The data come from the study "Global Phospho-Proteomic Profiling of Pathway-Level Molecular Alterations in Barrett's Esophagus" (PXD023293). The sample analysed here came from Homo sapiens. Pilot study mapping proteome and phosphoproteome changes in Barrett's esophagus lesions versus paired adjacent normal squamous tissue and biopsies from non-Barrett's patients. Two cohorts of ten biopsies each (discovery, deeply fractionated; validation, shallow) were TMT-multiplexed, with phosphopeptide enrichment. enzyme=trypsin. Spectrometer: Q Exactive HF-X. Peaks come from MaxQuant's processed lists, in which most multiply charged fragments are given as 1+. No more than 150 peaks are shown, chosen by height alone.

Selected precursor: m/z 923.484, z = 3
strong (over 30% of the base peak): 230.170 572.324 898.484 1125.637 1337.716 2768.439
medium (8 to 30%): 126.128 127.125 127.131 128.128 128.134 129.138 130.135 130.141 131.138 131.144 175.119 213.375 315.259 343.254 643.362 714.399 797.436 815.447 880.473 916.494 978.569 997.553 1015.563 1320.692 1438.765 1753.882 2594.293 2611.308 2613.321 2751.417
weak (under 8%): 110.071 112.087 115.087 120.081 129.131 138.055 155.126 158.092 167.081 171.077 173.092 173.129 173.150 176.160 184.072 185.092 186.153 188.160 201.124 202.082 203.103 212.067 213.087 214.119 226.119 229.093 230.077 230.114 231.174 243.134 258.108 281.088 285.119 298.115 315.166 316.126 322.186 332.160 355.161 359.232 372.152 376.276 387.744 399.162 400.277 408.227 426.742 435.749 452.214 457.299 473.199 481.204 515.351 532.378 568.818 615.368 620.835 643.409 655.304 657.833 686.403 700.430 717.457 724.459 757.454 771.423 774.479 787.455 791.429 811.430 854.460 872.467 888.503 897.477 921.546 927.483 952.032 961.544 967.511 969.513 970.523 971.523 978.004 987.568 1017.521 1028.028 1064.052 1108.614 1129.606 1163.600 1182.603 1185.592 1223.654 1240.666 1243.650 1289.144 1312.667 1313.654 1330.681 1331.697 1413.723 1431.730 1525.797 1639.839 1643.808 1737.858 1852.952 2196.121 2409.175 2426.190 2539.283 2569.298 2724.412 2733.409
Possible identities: {"[TMT6plex]-IGGDAATTVNNSTPDFGFGGQK[TMT6plex]R": "99%"}
Chemical formula: C114[13C]8H192N32[15N]2O39
Monoisotopic mass: 2767.4295 Da
Bonds covered: 21 of 22
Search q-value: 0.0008
Protein: Far upstream element-binding protein 2 (KHSRP, Q92945)
Precursor neutral mass: 2767.430 Da
Residues the ladder does not order: G20-Q21
Marked peaks:
imm R-NH3 112.09
imm F 120.08
reporter ion 126.13
reporter ion 127.13
reporter ion 127.13
reporter ion 128.13
reporter ion 128.13
reporter ion 129.13
reporter ion 129.14
reporter ion 130.14
reporter ion 130.14
reporter ion 131.14
reporter ion 131.14
y1-NH3 158.09
int. AT 173.09
int. TV-CO 173.13
y1 175.12
int. NS-H2O 184.07
int. PD-CO 185.09
int. TV 201.12
int. NS 202.08
int. TT 203.10
int. PD 213.09
int. VN 214.12
int. NN 229.09
int. GGD 230.08
tag ion 230.17
tag ion isotope 231.17
int. DAA 258.11
int. NNS-H2O 298.12
int. TVN 315.17
a1 315.26
int. NNS 316.13
b1 343.25
y4^2 359.23
y5^2 387.74
b2 400.28
b3 457.30
y2-NH3 515.35
y2 532.38
b4 572.32
a5 615.37
y9^2 620.84
b5 643.36
y3-NH3 643.41
a6 686.40
y4-NH3 700.43
b6 714.40
y4 717.46
y5-NH3 757.45
y5 774.48
a7 787.46
b7-H2O 797.44
b7 815.45
a8 888.50
b8-H2O 898.48
b8 916.49
y6 921.55
y7-NH3 961.54
y7 978.57
a9 987.57
b9-H2O 997.55
b9 1015.56
y17^2 1028.03
y8-NH3 1108.61
y8 1125.64
b10 1129.61
y9 1240.67
b11 1243.65
b22-NH3^2 1289.14
b12-H2O 1312.67
b12-NH3 1313.65
y10-NH3 1320.69
b12 1330.68
y10 1337.72
b13-H2O 1413.72
b13 1431.73
y11 1438.77
y12 1525.80
y13 1639.84
b15 1643.81
y14 1753.88
y15 1852.95
y22-NH3 2409.18
y22 2426.19
p 2768.44